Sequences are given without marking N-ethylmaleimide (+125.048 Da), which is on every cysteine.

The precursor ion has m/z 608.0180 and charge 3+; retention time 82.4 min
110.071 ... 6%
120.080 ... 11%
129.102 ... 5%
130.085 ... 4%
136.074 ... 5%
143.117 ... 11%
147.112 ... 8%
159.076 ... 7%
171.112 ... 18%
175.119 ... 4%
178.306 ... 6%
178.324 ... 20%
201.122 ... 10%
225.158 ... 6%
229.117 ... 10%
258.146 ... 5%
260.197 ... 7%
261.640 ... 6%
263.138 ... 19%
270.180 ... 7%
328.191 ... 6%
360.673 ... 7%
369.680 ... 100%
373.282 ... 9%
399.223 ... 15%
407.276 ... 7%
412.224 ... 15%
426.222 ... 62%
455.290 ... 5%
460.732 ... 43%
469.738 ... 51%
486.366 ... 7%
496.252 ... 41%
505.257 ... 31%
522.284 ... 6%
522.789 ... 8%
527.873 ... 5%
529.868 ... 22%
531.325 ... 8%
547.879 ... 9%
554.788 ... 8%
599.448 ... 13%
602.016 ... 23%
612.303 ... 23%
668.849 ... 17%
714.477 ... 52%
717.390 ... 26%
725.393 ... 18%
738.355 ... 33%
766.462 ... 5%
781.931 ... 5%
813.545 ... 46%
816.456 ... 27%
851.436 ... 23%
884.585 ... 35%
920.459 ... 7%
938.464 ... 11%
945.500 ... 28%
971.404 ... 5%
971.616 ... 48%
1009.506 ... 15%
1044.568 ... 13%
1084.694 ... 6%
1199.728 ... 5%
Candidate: HREVTDLSAVDILLLK (prob. 99%)
Formula: C81H140N22O25
Mass error: -2.1 ppm
Cleavages seen: 12 of 15
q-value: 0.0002
Residues the ladder does not order: H1-V4
Fragment matches: 110.071 (imm(H)); 129.102 (y1-H2O); 130.085 (y1-NH3); 143.117 (internal AV-CO); 147.112 (y1); 159.076 (internal SA); 171.112 (internal AV); 201.122 (internal VT); 229.117 (internal EV); 258.146 (internal SAV); 260.197 (y2); 261.640 (b4(2+)); 360.673 (b6-H2O(2+)); 369.680 (b6(2+)); 373.282 (y3); 399.223 (internal AVDI); 407.276 (y7(2+)); 426.222 (b7(2+)); 455.290 (internal DILL); 460.732 (b8-H2O(2+)); 469.738 (b8(2+)); 486.366 (y4); 496.252 (b9-H2O(2+)); 505.257 (b9(2+)); 522.284 (b4); 554.788 (b10(2+)); 599.448 (y5); 602.016 (precursor-H2O(3+)); 612.303 (b11(2+)); 668.849 (b12(2+)); 714.477 (y6); 725.393 (b13(2+)); 738.355 (b6); 781.931 (b14(2+)); 813.545 (y7); 851.436 (b7); 884.585 (y8); 920.459 (b8-H2O); 938.464 (b8); 971.616 (y9); 1009.506 (b9); 1084.694 (y10); 1199.728 (y11)

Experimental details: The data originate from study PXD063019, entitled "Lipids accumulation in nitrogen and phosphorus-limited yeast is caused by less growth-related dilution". Organisms in this study: Yarrowia lipolytica and Rhodotorula toruloides. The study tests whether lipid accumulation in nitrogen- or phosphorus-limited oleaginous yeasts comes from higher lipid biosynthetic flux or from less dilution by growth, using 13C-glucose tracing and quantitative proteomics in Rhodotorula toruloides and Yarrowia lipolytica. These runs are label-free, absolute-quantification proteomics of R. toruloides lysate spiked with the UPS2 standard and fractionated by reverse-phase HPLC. Experimental condition: strain: IFO0880; material: cells; method: label-free data-dependent acquisition, Orbitrap Fusion Lumos. Proteins were proteolysed with trypsin. Fragment ions were generated by HCD.